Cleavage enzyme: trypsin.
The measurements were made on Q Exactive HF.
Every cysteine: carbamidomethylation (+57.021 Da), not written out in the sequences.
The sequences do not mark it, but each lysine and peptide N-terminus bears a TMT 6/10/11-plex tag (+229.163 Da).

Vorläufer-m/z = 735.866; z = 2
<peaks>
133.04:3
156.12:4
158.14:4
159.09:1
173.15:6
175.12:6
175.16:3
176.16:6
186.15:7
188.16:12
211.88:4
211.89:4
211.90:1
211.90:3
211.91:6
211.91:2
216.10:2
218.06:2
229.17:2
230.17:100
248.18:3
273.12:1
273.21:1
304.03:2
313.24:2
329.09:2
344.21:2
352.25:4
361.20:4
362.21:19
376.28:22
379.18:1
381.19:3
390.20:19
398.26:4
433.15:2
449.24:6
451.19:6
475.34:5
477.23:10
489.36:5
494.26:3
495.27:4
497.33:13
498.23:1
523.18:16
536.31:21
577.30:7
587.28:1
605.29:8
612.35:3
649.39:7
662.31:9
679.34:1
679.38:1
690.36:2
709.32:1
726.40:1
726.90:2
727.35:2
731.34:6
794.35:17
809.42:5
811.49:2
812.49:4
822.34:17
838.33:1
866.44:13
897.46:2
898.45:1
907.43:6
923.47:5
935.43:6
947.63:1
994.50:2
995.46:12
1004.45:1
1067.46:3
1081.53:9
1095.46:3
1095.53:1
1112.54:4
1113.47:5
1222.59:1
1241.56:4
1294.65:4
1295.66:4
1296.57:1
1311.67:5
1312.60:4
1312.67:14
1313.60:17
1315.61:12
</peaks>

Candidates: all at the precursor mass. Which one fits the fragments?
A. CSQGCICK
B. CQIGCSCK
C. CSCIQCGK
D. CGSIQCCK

A
Series b and y, matched ions: 14 for A, 7 for B, 7 for C and 6 for D.

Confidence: very strong
Labelled peaks: {"tag ion": 230.17, "y1": 376.28, "y2": 536.31, "b1": 390.20, "a1": 362.21, "b5": 822.34, "a5": 794.35, "y5": 866.44, "b2": 477.23, "b4": 662.31, "y7": 1081.53, "b3": 605.29, "a3": 577.30, "y3": 649.39, "a2": 449.24, "a6": 907.43, "b6": 935.43, "y4": 809.42, "a7": 1067.46, "C(cam) immonium": 133.04, "b7": 1095.46, "y6": 994.50, "int(SQGC)": 433.15, "precursor-NH3 2+": 727.35, "b3-H2O": 587.28, "int(SQG)": 273.12}